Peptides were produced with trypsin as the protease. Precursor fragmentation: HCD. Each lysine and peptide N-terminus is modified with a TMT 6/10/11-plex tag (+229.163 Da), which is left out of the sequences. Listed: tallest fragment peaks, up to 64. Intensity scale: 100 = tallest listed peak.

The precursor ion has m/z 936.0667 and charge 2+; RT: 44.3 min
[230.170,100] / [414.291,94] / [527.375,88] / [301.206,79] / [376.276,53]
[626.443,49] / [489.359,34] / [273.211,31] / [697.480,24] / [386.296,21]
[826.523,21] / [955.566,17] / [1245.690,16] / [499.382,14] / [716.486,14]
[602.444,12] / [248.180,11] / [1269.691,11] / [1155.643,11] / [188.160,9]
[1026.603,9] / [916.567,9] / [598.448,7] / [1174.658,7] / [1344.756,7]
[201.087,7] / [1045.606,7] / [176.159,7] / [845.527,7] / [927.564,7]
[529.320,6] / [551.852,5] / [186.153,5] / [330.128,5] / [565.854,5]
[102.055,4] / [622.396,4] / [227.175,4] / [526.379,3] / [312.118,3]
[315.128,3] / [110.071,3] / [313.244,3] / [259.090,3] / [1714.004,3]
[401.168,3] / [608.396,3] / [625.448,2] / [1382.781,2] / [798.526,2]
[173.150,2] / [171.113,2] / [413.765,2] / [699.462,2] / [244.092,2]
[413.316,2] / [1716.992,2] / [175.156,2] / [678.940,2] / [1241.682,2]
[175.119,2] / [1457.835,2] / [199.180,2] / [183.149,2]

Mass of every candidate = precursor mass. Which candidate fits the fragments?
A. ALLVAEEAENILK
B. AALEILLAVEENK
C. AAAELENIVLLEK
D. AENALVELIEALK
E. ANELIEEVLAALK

A (ALLVAEEAENILK).

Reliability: very likely
Fragment matches:
m/z 102.055: immonium E
m/z 171.113: internal VA
m/z 199.180: internal LL-CO
m/z 201.087: internal AE
m/z 227.175: internal LL
m/z 230.170: whole tag
m/z 244.092: internal EN
m/z 259.090: internal EE
m/z 273.211: a1
m/z 301.206: b1
m/z 312.118: internal AEE-H2O
m/z 315.128: internal AEN
m/z 330.128: internal AEE
m/z 376.276: y1
m/z 386.296: a2
m/z 401.168: internal AEEA
m/z 414.291: b2
m/z 489.359: y2
m/z 499.382: a3
m/z 527.375: b3
m/z 598.448: a4
m/z 602.444: y3
m/z 626.443: b4
m/z 697.480: b5
m/z 699.462: y4-NH3
m/z 716.486: y4
m/z 798.526: a6
m/z 826.523: b6
m/z 845.527: y5
m/z 916.567: y6
m/z 927.564: a7
m/z 955.566: b7
m/z 1026.603: b8
m/z 1045.606: y7
m/z 1155.643: b9
m/z 1174.658: y8
m/z 1245.690: y9
m/z 1269.691: b10
m/z 1344.756: y10
m/z 1382.781: b11
m/z 1457.835: y11